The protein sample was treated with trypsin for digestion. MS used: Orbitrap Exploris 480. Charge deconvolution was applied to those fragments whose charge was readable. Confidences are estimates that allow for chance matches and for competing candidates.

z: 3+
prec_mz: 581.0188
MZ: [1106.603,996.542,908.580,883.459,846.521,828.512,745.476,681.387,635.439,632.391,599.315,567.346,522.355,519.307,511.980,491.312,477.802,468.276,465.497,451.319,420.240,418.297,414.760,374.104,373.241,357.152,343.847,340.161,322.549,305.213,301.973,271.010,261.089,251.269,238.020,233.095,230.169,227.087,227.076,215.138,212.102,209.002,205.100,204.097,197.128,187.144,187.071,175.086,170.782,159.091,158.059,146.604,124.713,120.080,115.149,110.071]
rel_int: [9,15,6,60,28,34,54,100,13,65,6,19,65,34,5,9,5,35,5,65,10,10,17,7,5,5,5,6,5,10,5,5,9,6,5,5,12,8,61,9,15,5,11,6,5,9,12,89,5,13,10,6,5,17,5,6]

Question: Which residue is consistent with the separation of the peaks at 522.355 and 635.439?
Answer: The interval measures 113.084 and matches leucine or isoleucine (L/I), residue mass 113.084.

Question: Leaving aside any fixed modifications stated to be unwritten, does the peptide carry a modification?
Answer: Yes, record a TMTpro tag on the N-terminus and a TMTpro tag on K10.

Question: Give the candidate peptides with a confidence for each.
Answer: (tmtpro)-DVLLTMELAK(tmtpro) [almost certain]

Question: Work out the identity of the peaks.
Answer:
305.21  tag ion
420.24  b1
451.32  y1
491.31  a2
519.31  b2
522.36  y2
632.39  b3
635.44  y3
745.48  b4
828.51  b5-H2O
846.52  b5
1106.60  b7

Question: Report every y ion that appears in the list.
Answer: y1, y2 and y3.